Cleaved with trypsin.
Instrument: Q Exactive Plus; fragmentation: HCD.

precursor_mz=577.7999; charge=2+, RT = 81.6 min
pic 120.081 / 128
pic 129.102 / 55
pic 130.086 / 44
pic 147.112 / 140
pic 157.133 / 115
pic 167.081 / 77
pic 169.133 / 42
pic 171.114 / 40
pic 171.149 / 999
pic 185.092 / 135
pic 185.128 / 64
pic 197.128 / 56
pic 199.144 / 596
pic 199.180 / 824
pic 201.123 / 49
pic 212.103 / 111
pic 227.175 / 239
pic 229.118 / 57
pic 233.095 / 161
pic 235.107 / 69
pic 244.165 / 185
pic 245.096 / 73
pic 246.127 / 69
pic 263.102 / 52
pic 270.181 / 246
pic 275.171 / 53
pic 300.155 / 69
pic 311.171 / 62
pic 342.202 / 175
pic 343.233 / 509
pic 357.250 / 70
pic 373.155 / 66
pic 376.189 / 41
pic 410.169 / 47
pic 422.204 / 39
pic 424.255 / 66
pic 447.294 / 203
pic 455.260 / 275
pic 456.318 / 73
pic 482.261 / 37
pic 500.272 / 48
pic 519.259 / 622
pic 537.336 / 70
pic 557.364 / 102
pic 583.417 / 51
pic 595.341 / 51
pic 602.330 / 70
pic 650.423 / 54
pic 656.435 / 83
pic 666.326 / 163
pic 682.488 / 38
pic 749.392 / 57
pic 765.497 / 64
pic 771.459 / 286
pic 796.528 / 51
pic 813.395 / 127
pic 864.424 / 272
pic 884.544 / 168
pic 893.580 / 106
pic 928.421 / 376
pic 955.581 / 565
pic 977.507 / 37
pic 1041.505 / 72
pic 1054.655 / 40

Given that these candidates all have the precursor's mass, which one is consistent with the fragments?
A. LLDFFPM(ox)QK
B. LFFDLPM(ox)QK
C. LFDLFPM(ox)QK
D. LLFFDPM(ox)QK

A, LLDFFPM(ox)QK. Totals of matched b and y ions: 10 for A, 5 for B, 7 for C and 7 for D.

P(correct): 0.99
Peaks accounted for: 120.081 is imm. F, 129.102 is y1-H2O, 130.086 is y1-NH3, 147.112 is y1, 199.180 is a2, 227.175 is b2, 275.171 is y2, 342.202 is b3, 373.155 is internal PM(ox)Q, 410.169 is internal DFF, 422.204 is y3, 455.260 is y4-CH4SO, 519.259 is y4, 602.330 is y5-CH4SO, 666.326 is y5, 749.392 is y6-CH4SO, 813.395 is y6, 864.424 is y7-CH4SO, 928.421 is y7, 977.507 is y8-CH4SO, 1041.505 is y8
Further peaks fit a co-eluting peptide: VVALDVTLPVK, charge 2, m/z 577.36; its peaks: 199.144 is b2, 270.181 is b3, 343.233 is y3, 456.318 is y4, 557.364 is y5, 656.435 is y6, 771.459 is y7, 884.544 is y8, 955.581 is y9, 1054.655 is y10